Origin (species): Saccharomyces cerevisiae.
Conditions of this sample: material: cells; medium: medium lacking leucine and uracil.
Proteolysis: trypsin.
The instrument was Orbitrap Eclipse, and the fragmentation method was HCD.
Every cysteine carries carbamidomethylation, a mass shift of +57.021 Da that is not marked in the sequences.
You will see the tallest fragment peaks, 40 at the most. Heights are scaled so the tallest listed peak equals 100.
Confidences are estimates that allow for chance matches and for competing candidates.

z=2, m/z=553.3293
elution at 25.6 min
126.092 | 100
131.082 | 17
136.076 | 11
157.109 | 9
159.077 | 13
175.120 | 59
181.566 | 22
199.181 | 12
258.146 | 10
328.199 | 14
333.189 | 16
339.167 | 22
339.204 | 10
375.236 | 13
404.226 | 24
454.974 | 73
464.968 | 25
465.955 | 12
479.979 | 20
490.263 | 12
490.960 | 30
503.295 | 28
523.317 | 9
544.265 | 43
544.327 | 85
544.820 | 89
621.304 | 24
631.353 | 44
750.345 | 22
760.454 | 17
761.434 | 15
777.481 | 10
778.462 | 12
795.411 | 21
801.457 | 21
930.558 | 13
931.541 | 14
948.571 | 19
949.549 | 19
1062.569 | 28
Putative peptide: RYQSILK[Acetyl]R
Est. probability: 90%
Competing matches: none found
Mods: acetylation on K7
Molecular formula: C49H84N16O13
Share of listed intensity explained: 39%
Bonds covered: 3 of 7
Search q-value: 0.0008
Protein: Translocation protein SEC66 (SEC66, P33754)
Residues: 179-186
Organism: Saccharomyces cerevisiae
Assignments: y1 +R = 175.120; y7 = 949.549; b6 = 761.434; b7 +K[Acetyl] = 931.541; y1-H2O = 157.109; y2-NH3 = 328.199; precursor-H2O^2 = 544.327; precursor-NH3^2 = 544.820; Imm-K(ac)-NH3 = 126.092; Imm-Y = 136.076